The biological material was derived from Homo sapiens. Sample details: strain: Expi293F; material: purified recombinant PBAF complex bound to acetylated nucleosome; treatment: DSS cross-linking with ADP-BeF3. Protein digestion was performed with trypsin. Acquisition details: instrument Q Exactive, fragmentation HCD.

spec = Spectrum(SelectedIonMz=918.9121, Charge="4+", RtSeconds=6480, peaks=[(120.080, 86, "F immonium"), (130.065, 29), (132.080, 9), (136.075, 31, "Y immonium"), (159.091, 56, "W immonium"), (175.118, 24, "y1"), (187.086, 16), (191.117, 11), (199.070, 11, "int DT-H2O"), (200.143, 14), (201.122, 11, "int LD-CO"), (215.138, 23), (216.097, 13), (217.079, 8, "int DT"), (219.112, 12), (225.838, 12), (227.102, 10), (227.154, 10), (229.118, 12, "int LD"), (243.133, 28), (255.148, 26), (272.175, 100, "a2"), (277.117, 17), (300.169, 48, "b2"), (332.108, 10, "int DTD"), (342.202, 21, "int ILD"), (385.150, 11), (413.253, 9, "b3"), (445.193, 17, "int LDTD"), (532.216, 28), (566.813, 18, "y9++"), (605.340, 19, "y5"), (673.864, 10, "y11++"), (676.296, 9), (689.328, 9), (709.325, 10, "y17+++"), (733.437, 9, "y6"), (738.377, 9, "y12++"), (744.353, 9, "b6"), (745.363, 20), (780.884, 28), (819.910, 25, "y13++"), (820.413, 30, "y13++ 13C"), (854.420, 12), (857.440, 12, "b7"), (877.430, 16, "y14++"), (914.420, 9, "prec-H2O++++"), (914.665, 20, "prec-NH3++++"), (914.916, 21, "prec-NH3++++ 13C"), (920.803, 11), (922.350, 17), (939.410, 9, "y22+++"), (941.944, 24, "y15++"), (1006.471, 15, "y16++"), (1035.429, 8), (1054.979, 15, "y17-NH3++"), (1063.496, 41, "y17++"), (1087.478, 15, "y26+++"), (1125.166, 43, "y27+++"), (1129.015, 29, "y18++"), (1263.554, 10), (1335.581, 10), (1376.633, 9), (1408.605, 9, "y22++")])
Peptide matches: {"WILDTDIFN(-17.03)EWMNEEDYEVDENRKPVSFR": "65%", "WILDTDIFNEWMN(-17.03)EEDYEVDENRKPVSFR": "5%"}
The peaks do not settle the modification site.
Observed mass: 3671.619 Da